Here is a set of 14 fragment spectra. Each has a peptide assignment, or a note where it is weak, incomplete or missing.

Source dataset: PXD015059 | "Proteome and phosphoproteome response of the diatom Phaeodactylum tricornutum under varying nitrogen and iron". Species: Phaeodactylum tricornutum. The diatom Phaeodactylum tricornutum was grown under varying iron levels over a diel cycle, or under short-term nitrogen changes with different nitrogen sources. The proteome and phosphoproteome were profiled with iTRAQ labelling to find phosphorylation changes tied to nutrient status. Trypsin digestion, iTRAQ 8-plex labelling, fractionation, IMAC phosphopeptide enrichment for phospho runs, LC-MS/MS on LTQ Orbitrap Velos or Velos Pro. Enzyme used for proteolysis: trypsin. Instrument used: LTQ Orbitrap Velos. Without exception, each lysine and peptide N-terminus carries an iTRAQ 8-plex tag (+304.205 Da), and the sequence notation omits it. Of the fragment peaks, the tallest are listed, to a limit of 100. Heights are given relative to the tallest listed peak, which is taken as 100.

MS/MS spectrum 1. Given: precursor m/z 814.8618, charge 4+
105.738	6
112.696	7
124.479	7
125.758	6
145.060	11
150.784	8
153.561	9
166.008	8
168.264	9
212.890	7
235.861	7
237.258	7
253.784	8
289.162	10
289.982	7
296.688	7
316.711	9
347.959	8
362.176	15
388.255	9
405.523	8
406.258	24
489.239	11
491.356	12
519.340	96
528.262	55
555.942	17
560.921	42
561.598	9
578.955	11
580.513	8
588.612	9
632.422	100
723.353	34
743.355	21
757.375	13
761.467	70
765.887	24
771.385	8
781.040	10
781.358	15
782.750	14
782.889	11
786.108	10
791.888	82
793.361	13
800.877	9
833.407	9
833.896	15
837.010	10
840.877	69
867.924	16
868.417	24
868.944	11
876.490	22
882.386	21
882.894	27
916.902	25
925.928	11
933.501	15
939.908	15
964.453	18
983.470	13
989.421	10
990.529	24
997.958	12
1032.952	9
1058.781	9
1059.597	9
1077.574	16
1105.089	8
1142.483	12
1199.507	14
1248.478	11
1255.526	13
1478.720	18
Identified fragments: 289.16 (y2); 489.24 (y4); 723.35 (y6); 362.18 (y6^2); 840.88 (y15^2); 560.92 (y15^3); 1248.48 (y24^2); 406.26 (b1); 519.34 (b2); 632.42 (b3); 761.47 (b4); 876.49 (b5); 933.50 (b6); 990.53 (b7); 793.36 (y7-17); 964.45 (y9-18); 743.36 (y14-98^2); 791.89 (y15-98^2); 882.39 (y16-18^2); 882.89 (y16-17^2); 925.93 (y17-18^2); 997.96 (y19-18^2); 1199.51 (y24-98^2); 1478.72 (b13-98); 491.36 (a2); 145.06 (internal SG)
Proposed sequence: TLIEN[Deamidated]GGS[Phospho]SGSSTPPT[Phospho]SHVTASPHAENR, 0.90
Mods: deamidation on N5, phosphorylation on S8 and phosphorylation on T16
Elemental formula: C121[13C]7H208N39[15N]O55P2
From protein: mannose-6-phosphate isomerase (PMI1, B7FTI5)
Location: 2-29

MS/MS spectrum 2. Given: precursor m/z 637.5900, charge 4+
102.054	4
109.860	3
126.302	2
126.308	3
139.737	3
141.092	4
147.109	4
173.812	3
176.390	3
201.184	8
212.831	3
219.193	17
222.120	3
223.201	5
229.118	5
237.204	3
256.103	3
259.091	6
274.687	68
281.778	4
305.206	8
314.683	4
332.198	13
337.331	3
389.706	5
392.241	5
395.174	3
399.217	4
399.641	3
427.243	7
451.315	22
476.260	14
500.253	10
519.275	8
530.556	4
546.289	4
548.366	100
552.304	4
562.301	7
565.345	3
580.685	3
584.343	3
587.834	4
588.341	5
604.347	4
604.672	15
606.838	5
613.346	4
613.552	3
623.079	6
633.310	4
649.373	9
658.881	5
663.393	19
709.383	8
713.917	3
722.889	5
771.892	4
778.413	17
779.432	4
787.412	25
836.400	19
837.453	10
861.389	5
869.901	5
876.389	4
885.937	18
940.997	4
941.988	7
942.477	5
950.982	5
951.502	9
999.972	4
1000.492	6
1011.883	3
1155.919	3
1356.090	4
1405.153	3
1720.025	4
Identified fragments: 451.32 (y1); 548.37 (y2); 274.69 (y2^2); 663.39 (y3); 332.20 (y3^2); 392.24 (b1); 836.40 (b9^2); 885.94 (b10^2); 942.48 (b11^2); 709.38 (b4-98); 722.89 (b8-98^2); 787.41 (b9-98^2); 229.12 (internal EV); 259.09 (internal EE); 649.37 (internal SKE); 102.05 (immonium E)
Proposed sequence: STS[Phospho]FSSKEEVIDPK picked at isotope +1, 0.45 / ST[Phospho]SFSSKEEVIDPK picked at isotope +1, 0.25 / STSFS[Phospho]SKEEVIDPK picked at isotope +1, 0.10 / STSFSS[Phospho]KEEVIDPK picked at isotope +1, 0.10
From protein: Uncharacterized protein (PHATRDRAFT_44386, B7FTX5)
Location: 154-167

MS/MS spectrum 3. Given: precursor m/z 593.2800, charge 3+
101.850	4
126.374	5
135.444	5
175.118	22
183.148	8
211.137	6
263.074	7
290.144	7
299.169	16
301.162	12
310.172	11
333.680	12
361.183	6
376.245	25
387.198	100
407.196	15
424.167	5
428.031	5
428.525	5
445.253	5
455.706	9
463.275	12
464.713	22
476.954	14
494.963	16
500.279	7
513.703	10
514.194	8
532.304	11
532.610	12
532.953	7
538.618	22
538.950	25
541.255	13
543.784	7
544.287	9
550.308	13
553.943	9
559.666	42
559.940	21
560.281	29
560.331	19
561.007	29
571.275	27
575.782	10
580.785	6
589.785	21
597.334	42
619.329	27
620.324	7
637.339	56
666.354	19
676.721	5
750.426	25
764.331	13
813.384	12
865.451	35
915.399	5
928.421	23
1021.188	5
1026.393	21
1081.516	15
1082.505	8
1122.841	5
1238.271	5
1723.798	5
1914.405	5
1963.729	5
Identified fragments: 175.12 (y1); 290.14 (y2); 387.20 (y3); 500.28 (y4); 597.33 (y5); 299.17 (y5^2); 764.33 (y6); 1026.39 (y8); 513.70 (y8^2); 376.25 (b1); 463.28 (b2); 550.31 (b3); 637.34 (b4); 750.43 (b5); 865.45 (b6); 666.35 (y6-98); 333.68 (y6-98^2); 813.38 (y7-98); 407.20 (y7-98^2); 928.42 (y8-98); 464.71 (y8-98^2); 532.30 (b3-18); 619.33 (b4-18); 1081.52 (b8-98); 559.94 (prec-98^3); 571.28 (prec-64^3)
Proposed sequence: ASSSIDM[Oxidation]S[Phospho]PLPDR picked at isotope +2, 0.99
Mods: oxidation on M7 and phosphorylation on S8
Elemental formula: C63[13C]7H119N19[15N]O29PS
From protein: tRNA-dihydrouridine(47) synthase [NAD(P)(+)] (PHATRDRAFT_13664, B7G230)
Location: 166-178

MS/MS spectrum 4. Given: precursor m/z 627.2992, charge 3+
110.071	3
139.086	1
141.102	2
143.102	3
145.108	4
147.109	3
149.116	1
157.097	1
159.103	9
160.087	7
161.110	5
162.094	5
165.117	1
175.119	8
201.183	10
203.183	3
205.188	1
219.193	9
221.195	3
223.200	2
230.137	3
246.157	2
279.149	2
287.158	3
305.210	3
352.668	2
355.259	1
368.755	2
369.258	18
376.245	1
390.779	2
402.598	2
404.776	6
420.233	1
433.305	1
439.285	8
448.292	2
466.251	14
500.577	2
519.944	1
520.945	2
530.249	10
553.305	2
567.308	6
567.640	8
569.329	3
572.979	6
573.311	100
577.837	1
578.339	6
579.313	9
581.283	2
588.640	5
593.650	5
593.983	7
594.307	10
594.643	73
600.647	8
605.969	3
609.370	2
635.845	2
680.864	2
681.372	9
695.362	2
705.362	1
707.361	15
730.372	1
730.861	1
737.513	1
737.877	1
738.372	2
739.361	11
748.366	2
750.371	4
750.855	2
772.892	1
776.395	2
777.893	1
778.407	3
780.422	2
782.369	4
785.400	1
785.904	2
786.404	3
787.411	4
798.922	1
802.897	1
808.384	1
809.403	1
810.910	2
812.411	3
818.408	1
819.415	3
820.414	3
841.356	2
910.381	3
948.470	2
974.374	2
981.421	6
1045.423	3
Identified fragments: no assignments
Proposed sequence: no reliable match

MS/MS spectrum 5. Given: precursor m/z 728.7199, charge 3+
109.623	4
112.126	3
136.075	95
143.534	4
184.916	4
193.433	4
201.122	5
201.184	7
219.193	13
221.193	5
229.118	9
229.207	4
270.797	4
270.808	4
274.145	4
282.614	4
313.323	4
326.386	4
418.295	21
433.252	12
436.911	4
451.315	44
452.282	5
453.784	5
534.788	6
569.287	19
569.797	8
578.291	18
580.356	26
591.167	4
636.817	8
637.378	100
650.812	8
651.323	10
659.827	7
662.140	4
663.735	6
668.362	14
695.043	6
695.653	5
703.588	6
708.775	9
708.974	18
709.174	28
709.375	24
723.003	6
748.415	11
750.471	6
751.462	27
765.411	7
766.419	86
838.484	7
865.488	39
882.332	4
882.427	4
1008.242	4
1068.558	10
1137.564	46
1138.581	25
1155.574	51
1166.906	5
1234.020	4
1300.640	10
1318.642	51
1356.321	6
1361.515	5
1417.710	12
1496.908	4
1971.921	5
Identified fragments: 451.32 (y1); 580.36 (y2); 637.38 (y3); 766.42 (y4); 865.49 (y5); 433.25 (y5^2); 418.30 (b1); 751.46 (b4); 838.48 (b5); 1068.56 (b7); 1155.57 (b8); 1318.64 (b9); 1417.71 (b10); 748.42 (y4-18); 1137.56 (b8-18); 1300.64 (b9-18); 201.12 (internal IS); 229.12 (internal VE); 136.08 (immonium Y)
Proposed sequence: LYGISDDSYVEGEK picked at isotope +1, 0.99
Mods: only the fixed ones
Elemental formula: C83[13C]14H151N21[15N]2O33
From protein: fructose-bisphosphate aldolase (Fba4, B7FRC1)
Location: 34-47

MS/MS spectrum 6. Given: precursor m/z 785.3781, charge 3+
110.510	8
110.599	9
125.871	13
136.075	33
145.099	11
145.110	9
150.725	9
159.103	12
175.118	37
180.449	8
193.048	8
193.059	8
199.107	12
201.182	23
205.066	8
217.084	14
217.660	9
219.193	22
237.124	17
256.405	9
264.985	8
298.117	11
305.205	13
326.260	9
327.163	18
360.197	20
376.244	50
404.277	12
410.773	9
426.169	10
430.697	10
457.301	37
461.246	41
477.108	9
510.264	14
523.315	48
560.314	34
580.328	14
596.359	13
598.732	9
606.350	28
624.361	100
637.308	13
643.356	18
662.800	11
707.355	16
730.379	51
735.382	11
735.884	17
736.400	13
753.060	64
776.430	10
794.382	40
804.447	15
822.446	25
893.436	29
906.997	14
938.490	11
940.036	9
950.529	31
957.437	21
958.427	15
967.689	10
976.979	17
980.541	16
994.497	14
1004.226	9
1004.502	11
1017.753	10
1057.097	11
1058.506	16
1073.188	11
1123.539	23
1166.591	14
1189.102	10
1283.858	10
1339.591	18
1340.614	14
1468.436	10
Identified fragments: 175.12 (y1); 360.20 (y3); 461.25 (y4); 560.31 (y5); 707.36 (y6); 794.38 (y7); 957.44 (y8); 1058.51 (y9); 376.24 (b1); 523.32 (b2); 624.36 (b3); 822.45 (b5); 950.53 (b6); 1166.59 (b8); 730.38 (y7-64); 1123.54 (y10-64); 606.35 (b3-18); 804.45 (b5-18); 596.36 (a3); 327.16 (internal PTQ); 136.08 (immonium Y)
Proposed sequence: AFTPTQSEETYSM[Oxidation]VTANR picked at isotope +1, 0.99
Mods: oxidation on M13
Elemental formula: C93[13C]7H157N26[15N]O36S
From protein: Photosystem II D2 protein (psbD, A0T097)
Location: 233-250

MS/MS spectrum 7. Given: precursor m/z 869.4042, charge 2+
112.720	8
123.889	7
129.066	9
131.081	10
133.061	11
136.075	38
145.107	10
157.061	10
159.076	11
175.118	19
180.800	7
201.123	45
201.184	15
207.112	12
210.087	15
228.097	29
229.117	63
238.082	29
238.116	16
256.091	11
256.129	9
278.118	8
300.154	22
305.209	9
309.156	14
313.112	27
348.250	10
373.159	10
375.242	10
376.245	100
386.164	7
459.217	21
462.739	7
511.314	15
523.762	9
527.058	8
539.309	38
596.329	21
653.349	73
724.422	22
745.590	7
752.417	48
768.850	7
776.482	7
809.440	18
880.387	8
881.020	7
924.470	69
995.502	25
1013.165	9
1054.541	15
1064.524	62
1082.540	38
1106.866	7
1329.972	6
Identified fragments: 133.06 (y2); 376.25 (b1); 539.31 (b2); 596.33 (b3); 653.35 (b4); 752.42 (b5); 809.44 (b6); 924.47 (b7); 995.50 (b8); 1082.54 (b9); 459.22 (y6-98); 1064.52 (b9-18); 348.25 (a1); 511.31 (a2); 724.42 (a5); 1054.54 (a9); 129.07 (internal AG); 131.08 (internal AS-28); 159.08 (internal AS); 136.08 (immonium Y); 305.21 (whole tag)
Proposed sequence: AYGGVGDASVVS[Phospho]SAGG, 0.65 / AYGGVGDASVVSS[Phospho]AGG, 0.30
From protein: PDZ domain-containing protein (PHATRDRAFT_47657, B7G4F8)
Location: 440-455

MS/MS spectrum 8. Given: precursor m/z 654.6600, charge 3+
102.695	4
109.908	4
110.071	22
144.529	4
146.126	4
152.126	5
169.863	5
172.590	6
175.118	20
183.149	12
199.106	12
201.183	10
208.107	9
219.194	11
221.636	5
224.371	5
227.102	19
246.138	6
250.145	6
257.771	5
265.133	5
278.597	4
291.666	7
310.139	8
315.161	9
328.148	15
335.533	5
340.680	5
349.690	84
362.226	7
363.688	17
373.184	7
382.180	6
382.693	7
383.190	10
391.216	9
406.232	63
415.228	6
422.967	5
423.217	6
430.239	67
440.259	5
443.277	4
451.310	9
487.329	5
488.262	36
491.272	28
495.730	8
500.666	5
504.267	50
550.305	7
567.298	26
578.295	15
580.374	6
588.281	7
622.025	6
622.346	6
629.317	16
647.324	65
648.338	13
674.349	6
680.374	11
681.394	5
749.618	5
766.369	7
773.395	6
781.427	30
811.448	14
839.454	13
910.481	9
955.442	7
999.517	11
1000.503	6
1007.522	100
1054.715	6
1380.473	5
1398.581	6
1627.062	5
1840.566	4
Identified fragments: 175.12 (y1); 430.24 (y4); 567.30 (y5); 680.37 (y6); 781.43 (y7); 391.22 (y7^2); 910.48 (y8); 1007.52 (y9); 504.27 (y9^2); 491.27 (b2); 955.44 (b6); 647.32 (b4-98); 199.11 (internal PE-28); 227.10 (internal PE); 310.14 (internal PET-18); 328.15 (internal PET); 110.07 (immonium H)
Proposed sequence: GQ[Deamidated]S[Phospho]SPIPETLHPASR, 0.90
Mods: deamidation on Q2 and phosphorylation on S3
Elemental formula: C74[13C]7H133N23[15N]O30P
From protein: Phosphoglycerate mutase (PHATRDRAFT_34217, B7FVE8)
Location: 145-159

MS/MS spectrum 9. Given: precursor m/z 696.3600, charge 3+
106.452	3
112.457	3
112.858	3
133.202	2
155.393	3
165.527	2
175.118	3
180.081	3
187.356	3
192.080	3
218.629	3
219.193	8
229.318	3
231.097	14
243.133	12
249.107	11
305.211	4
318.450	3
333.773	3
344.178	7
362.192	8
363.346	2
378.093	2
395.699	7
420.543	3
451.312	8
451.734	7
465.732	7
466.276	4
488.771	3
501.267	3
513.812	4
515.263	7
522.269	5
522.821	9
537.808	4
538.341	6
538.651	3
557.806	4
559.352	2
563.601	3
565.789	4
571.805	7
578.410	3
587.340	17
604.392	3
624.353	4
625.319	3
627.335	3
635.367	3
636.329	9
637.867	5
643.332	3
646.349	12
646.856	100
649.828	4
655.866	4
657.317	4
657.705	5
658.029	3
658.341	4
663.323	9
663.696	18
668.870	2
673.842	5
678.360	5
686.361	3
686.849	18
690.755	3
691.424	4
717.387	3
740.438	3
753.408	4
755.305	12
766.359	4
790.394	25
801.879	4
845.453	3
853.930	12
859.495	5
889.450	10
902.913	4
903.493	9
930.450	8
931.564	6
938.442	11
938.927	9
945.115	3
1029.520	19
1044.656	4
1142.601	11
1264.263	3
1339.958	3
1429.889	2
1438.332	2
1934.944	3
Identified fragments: no assignments
Proposed sequence: unidentified

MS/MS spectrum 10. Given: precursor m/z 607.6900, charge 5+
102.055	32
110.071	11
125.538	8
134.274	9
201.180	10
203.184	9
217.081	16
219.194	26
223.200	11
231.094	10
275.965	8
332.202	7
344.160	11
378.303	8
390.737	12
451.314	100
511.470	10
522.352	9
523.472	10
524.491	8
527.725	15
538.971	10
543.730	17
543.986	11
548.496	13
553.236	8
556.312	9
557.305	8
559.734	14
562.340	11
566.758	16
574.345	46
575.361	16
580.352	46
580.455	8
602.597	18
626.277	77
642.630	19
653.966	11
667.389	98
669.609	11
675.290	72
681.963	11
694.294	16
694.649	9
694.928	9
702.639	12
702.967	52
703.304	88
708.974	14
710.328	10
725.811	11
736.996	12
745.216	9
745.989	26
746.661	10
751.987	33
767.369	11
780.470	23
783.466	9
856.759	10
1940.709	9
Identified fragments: 451.31 (y1); 580.35 (y2); 667.39 (y3); 780.47 (y4); 390.74 (y4^2); 575.36 (b2); 566.76 (b6^2); 602.60 (b12^3); 626.28 (b13^3); 675.29 (b14^3); 708.97 (b15^3); 751.99 (b16^3); 562.34 (y2-18); 725.81 (b9-17^2); 217.08 (internal SE); 231.09 (internal TE); 102.06 (immonium E); 110.07 (immonium H)
Proposed sequence: RNS[Phospho]NEFFSTHSNAM[Oxidation]TELSEK picked at isotope +1, 0.30 / RNSNEFFS[Phospho]THSNAM[Oxidation]TELSEK picked at isotope +1, 0.20 / RNSNEFFSTHS[Phospho]NAM[Oxidation]TELSEK picked at isotope +1, 0.20 / RNSNEFFST[Phospho]HSNAM[Oxidation]TELSEK picked at isotope +1, 0.10

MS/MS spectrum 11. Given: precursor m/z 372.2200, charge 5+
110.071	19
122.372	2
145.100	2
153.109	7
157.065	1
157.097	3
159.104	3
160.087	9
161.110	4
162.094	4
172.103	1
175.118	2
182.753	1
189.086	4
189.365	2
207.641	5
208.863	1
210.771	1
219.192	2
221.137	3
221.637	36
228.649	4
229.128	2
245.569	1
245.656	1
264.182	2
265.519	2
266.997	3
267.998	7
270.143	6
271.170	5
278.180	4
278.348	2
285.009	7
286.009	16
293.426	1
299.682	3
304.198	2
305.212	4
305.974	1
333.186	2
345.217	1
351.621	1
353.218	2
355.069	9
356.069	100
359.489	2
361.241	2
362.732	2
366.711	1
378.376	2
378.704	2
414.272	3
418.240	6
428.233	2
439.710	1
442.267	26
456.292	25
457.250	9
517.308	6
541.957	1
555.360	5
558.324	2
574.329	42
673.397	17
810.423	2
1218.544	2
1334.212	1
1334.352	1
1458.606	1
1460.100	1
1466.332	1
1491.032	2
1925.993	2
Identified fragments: no assignments
Proposed sequence: none found

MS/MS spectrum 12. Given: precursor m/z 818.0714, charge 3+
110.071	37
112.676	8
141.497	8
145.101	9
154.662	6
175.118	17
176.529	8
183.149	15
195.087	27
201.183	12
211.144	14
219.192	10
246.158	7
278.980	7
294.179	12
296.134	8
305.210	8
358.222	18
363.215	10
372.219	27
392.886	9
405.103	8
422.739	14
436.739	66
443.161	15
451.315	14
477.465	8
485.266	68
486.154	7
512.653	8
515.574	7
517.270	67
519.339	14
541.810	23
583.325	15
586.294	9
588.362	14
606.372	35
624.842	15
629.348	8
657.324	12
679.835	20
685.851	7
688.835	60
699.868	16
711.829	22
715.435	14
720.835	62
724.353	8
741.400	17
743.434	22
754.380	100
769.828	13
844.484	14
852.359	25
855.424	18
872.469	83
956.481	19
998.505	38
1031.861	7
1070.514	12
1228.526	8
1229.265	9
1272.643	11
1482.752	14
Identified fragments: 175.12 (y1); 246.16 (y2); 517.27 (y5); 852.36 (y8); 519.34 (b2); 606.37 (b3); 743.43 (b4); 372.22 (b4^2); 872.47 (b5); 436.74 (b5^2); 485.27 (b6^2); 541.81 (b7^2); 699.87 (b10^2); 586.29 (y6-98); 657.32 (y7-98); 754.38 (y8-98); 855.42 (y9-98); 956.48 (y10-98); 1070.51 (y11-98); 588.36 (b3-18); 363.22 (b4-18^2); 583.33 (b8-18^2); 1482.75 (b11-17); 741.40 (b11-18^2); 715.44 (a4); 183.15 (internal PL-28); 211.14 (internal PL); 110.07 (immonium H); 305.21 (whole tag)
Proposed sequence: TLSHQ[Deamidated]PLTTNTTPAS[Phospho]PSSAR, 0.90
Mods: deamidation on Q5 and phosphorylation on S15
Elemental formula: C93[13C]7H167N29[15N]O39P
From protein: Uncharacterized protein (PTTT1_LOCUS19790, A0A8J9SUT4)
Location: 211-230

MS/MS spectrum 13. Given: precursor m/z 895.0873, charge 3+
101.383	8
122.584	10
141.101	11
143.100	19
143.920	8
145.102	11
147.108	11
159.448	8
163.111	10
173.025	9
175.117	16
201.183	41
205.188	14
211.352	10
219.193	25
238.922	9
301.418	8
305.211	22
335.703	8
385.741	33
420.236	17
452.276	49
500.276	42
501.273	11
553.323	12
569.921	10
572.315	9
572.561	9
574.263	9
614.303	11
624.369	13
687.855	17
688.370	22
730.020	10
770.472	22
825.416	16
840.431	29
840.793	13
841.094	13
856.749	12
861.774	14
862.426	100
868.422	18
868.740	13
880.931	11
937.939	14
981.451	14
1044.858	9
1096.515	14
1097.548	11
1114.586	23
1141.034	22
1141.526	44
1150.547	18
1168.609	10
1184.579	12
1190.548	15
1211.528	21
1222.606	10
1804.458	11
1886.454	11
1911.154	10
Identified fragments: 175.12 (y1); 770.47 (y3); 385.74 (y3^2); 500.28 (y5^2); 687.86 (y8^2); 452.28 (b1); 553.32 (b2); 1097.55 (y6-17); 937.94 (y13-18^2); 981.45 (y14-98^2); 1096.52 (b8-98); 1211.53 (b9-98); 862.43 (prec-98^3); 305.21 (whole tag)
Proposed sequence: FTAS[Phospho]NSSDN[Deamidated]FLDNDKYR, 0.65 / FTAS[Phospho]NSSDNFLDNDKYR picked at isotope +1, 0.05 / FTASNS[Phospho]SDNFLDNDKYR picked at isotope +1, 0.05 / FTASNSS[Phospho]DNFLDNDKYR picked at isotope +1, 0.05
From protein: TLC domain-containing protein (PTTT1_LOCUS43118, A0A8J9X715)
Location: 82-98

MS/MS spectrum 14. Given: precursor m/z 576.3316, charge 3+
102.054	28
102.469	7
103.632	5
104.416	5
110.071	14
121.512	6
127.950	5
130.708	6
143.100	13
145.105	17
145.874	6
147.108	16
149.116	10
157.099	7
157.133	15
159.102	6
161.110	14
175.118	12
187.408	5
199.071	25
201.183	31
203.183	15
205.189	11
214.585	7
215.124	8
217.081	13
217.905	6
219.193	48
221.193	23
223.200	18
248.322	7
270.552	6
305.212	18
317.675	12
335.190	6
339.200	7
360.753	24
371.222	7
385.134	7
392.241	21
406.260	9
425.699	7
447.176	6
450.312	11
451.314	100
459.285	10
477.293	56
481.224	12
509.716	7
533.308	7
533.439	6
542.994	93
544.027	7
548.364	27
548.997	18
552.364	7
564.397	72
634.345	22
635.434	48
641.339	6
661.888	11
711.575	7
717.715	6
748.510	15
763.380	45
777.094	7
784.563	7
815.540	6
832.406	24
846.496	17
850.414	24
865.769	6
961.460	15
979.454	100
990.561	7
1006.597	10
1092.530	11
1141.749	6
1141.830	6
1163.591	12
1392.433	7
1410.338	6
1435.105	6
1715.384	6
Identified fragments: 451.31 (y1); 564.40 (y2); 635.43 (y3); 748.51 (y4); 392.24 (b1); 634.35 (b4); 763.38 (b5); 850.41 (b6); 979.45 (b7); 1092.53 (b8); 832.41 (b6-18); 102.05 (immonium E); 305.21 (whole tag)
Proposed sequence: SGQGQ[Deamidated]SELALK, 0.99
Mods: deamidation on Q5
Elemental formula: C60[13C]14H127N19[15N]2O25
From protein: Uncharacterized protein (PTTT1_LOCUS17549, A0A8J9X3T6)
Location: 220-230